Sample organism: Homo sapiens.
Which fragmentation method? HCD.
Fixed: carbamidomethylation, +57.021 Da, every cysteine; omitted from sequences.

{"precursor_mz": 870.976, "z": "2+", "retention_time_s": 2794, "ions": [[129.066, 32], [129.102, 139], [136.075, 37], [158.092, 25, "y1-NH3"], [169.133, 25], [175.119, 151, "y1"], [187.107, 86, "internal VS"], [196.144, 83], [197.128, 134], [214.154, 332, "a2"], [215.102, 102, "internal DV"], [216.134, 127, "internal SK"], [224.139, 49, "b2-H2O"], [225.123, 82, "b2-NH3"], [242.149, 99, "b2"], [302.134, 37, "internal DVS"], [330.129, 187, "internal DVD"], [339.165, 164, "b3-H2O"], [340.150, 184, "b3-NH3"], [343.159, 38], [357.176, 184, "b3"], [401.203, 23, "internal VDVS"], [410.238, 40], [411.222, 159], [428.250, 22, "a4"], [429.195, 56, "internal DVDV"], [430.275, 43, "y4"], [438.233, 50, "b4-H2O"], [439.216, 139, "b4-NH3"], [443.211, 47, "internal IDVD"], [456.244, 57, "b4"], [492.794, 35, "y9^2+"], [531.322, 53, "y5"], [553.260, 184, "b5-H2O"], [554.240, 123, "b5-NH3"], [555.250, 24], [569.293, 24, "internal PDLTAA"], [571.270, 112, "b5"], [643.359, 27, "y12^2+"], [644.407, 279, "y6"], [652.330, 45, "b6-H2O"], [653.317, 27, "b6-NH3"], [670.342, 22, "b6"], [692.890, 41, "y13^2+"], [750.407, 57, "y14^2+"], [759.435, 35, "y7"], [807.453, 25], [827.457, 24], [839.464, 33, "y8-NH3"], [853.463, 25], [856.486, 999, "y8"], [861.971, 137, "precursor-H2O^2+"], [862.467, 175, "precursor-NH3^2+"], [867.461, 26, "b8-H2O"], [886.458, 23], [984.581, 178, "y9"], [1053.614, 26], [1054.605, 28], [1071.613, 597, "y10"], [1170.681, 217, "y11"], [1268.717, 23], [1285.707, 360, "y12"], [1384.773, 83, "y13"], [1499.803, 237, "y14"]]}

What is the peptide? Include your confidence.
QIDVDVSKPDLTAALR
Confidence: firm

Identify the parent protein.
Vimentin (VIM, P08670), residues 255 to 270.

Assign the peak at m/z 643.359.
That's y12^2+ at m/z 643.359, in other words the last 12 residues (DVSKPDLTAALR), charge 2+.